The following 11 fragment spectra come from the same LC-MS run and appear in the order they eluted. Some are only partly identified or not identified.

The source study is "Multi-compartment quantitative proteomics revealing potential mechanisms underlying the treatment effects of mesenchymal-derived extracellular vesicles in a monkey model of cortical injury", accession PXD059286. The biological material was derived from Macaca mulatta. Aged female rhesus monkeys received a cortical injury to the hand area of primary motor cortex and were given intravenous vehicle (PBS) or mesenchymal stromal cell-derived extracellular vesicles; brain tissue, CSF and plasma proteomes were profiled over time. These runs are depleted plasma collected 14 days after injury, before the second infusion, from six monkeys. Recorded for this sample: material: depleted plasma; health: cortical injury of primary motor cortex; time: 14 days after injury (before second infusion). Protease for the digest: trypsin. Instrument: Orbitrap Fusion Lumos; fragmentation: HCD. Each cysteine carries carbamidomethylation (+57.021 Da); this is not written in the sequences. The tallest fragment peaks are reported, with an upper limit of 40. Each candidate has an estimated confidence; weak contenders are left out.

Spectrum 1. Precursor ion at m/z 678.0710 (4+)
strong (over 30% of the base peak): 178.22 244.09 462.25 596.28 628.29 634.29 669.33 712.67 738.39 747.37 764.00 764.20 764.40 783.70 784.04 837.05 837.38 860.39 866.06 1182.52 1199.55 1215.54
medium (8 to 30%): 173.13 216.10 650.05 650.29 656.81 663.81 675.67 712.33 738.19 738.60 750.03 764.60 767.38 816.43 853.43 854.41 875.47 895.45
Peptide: ISCTIANRCHEGGQSYKIGDTWR (good)
PTMs: only the fixed ones
Calculated mass: 2708.2548 Da
Bonds covered: 7 of 22
Peak labels: {"837.38": "y21(3+) 13C", "866.06": "y22(3+)", "747.37": "y6", "634.29": "y5", "837.05": "y21(3+)", "712.67": "y18(3+) 13C", "244.09": "internal EGG", "462.25": "y3", "173.13": "a2", "875.47": "y7", "712.33": "y18(3+)"}

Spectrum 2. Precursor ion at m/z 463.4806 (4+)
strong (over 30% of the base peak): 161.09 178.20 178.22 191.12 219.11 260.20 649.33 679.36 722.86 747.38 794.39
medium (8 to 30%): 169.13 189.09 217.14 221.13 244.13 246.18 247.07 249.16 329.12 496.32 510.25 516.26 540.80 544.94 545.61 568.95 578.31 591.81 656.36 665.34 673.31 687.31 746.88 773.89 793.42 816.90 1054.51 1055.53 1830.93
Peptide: FASTFDKNFHCHVLK (firm)
PTMs: only the fixed ones
Calculated mass: 1849.8934 Da
Bonds covered: 8 of 14
Peak labels: {"191.12": "a2", "722.86": "y11(2+)", "260.20": "y2", "649.33": "y10(2+)", "219.11": "b2", "656.36": "y5", "591.81": "y9(2+)", "544.94": "y13(3+)", "816.90": "y13(2+)", "496.32": "y4", "510.25": "internal CHVL", "793.42": "y6"}

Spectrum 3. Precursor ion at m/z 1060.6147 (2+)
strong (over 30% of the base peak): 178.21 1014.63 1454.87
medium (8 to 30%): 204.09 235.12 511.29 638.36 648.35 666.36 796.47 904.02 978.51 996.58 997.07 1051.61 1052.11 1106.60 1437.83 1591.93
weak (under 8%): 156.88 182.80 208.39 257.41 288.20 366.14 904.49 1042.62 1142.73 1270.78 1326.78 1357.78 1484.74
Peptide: LSINTHPSQKPLSITVRTK (good)
PTMs: none
Calculated mass: 2119.2113 Da
Bonds covered: 6 of 18
Peak labels: {"1454.87": "y13", "1014.63": "y9", "1052.11": "p-17(2+)", "638.36": "a6", "666.36": "b6", "1051.61": "p-18(2+)", "1437.83": "y13-17", "978.51": "b9", "904.02": "y16(2+)", "1106.60": "b10", "1591.93": "y14", "648.35": "b6-18", "796.47": "y14(2+)", "235.12": "internal HP", "511.29": "b5-18", "1142.73": "y10", "1270.78": "y11"}

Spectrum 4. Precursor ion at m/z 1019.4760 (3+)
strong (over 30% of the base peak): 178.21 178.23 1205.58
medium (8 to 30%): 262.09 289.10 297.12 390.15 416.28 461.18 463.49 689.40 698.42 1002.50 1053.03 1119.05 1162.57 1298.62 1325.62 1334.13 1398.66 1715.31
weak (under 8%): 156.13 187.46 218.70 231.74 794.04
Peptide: TCQAWSSMTPHSHSRTPENYPNAGLVK (good)
PTMs: only the fixed ones
Calculated mass: 3055.4029 Da
Bonds covered: 8 of 26
Peak labels: {"1205.58": "y22(2+)", "262.09": "b2", "1298.62": "y23(2+)", "1002.50": "y18(2+)", "1053.03": "y19(2+)", "698.42": "y7", "390.15": "b3", "461.18": "b4", "1334.13": "y24(2+)", "1325.62": "y24-17(2+)", "416.28": "y4", "289.10": "internal CQ"}

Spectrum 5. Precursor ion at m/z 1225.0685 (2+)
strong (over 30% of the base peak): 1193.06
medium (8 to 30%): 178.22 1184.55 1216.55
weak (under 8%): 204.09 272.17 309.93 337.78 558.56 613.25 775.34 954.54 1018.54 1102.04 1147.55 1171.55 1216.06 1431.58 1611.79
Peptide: REECSIPVCGQDQVTVAM[Oxidation]TPR (tentative)
Peak labels: {"1193.06": "p-64(2+)", "1216.55": "p-17(2+)", "1431.58": "b12", "954.54": "y9-64", "1018.54": "y9", "1216.06": "p-18(2+)", "775.34": "b6", "272.17": "y2"}

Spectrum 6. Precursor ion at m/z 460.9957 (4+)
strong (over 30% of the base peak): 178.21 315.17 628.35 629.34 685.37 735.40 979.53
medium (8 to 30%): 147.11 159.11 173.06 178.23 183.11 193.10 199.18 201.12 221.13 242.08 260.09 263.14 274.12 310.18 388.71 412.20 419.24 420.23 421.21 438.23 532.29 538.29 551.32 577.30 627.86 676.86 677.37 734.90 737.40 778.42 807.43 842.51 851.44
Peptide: LDGSVDFKKNWIQYK (firm)
PTMs: none
Calculated mass: 1839.9519 Da
Bonds covered: 12 of 14
Peak labels: {"685.37": "y10(2+)", "979.53": "y7", "628.35": "y9(2+) 13C", "735.40": "y11(2+) 13C", "627.86": "y9(2+)", "310.18": "y2", "734.90": "y11(2+)", "778.42": "y12(2+)", "851.44": "y6", "201.12": "a2", "737.40": "y5", "677.37": "y10-17(2+) 13C", "242.08": "internal DGS-18", "147.11": "y1", "551.32": "y4", "421.21": "y3-17", "260.09": "internal DGS", "438.23": "y3", "676.86": "y10-17(2+)", "538.29": "y13(3+)", "420.23": "y3-18"}

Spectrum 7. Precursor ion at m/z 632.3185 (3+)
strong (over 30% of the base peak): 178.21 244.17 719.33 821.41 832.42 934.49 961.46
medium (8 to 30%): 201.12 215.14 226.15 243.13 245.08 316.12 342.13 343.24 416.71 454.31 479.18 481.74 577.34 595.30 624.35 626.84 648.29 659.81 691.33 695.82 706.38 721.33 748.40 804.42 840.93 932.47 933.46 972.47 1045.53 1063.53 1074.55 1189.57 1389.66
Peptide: RPCFSALELDEAYVPK (firm)
PTMs: only the fixed ones
Calculated mass: 1893.9295 Da
Bonds covered: 10 of 15
Peak labels: {"244.17": "y2", "961.46": "b8", "719.33": "b6", "832.42": "b7", "821.41": "y7", "934.49": "y8", "691.33": "a6", "706.38": "y6", "577.34": "y5", "1063.53": "y9", "316.12": "internal DEA", "479.18": "internal DEAY", "804.42": "a7", "343.24": "y3", "933.46": "a8", "243.13": "internal LE", "1389.66": "b12", "1074.55": "b9", "648.29": "b5", "215.14": "internal LE-28", "226.15": "y2-18", "245.08": "internal DE", "659.81": "b11(2+)", "416.71": "b7(2+)", "1045.53": "y9-18", "1189.57": "b10"}

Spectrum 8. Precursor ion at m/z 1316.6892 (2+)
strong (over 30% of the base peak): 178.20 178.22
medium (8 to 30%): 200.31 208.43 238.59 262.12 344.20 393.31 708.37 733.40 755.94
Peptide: FNKPFVFLMIEQNTKSPLFM[Oxidation]GK (tentative)
Peak labels: {"733.40": "b6", "708.37": "y6", "262.12": "b2"}

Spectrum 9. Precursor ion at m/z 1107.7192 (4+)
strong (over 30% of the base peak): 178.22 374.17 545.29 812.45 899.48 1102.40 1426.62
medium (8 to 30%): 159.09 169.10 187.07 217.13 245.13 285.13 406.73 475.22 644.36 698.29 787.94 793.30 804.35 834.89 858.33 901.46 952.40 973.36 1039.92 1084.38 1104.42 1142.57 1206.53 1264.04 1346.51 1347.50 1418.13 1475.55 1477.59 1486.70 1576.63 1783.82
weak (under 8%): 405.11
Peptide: HFSYYCDEPFETPSGSYWDYIHCTQDGWSPAVPCLR (good)
PTMs: only the fixed ones
Calculated mass: 4426.8459 Da
Bonds covered: 15 of 35
Peak labels: {"1102.40": "b8", "812.45": "y7", "545.29": "y4", "899.48": "y8", "1426.62": "y24(2+)", "374.17": "internal EPF", "973.36": "b7", "1142.57": "y10", "698.29": "b5", "217.13": "internal PF-28", "1783.82": "y15", "1347.50": "b10 13C", "1475.55": "b11", "1346.51": "b10", "475.22": "internal PFET", "1486.70": "y13", "245.13": "internal PF", "1576.63": "b12", "858.33": "b6", "159.09": "Imm-W", "169.10": "internal PA", "406.73": "y7(2+)", "285.13": "b2", "1084.38": "b8-18", "644.36": "y5", "1418.13": "y24-17(2+)", "405.11": "internal CDE"}

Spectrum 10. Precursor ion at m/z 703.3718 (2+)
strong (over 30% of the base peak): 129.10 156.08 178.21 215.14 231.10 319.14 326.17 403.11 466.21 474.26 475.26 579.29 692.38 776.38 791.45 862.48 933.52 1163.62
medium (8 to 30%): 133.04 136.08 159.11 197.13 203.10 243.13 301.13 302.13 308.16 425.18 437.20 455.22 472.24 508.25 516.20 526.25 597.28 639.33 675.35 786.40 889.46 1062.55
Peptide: EITEAAVLLFYH (firm)
PTMs: none
Calculated mass: 1404.7289 Da
Bonds covered: 9 of 11
Peak labels: {"215.14": "a2", "156.08": "y1", "319.14": "y2", "466.21": "y3", "862.48": "y7", "692.38": "y5", "579.29": "y4", "231.10": "internal TE", "933.52": "y8", "1163.62": "y10", "326.17": "b3-18", "791.45": "y6", "302.13": "internal TEA", "243.13": "b2", "455.22": "b4-18", "526.25": "b5-18", "203.10": "internal TE-28", "136.08": "Imm-Y", "301.13": "y2-18"}

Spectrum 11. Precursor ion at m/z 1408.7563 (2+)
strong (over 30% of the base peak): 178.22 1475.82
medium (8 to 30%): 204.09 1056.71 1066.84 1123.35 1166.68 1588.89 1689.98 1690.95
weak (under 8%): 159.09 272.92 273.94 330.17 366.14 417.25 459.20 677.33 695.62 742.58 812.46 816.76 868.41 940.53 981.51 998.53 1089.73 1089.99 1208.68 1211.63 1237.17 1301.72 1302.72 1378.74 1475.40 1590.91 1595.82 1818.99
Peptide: TLDLAENQLETLPPDLLQGPLQLER (good)
PTMs: none
Calculated mass: 2815.4967 Da
Bonds covered: 9 of 24
Peak labels: {"1475.82": "y13", "1166.68": "y10", "1689.98": "y15", "1588.89": "y14", "1818.99": "y16", "998.53": "b9", "868.41": "b8-17", "812.46": "y7", "417.25": "y3", "940.53": "y8", "981.51": "b9-17", "330.17": "b3"}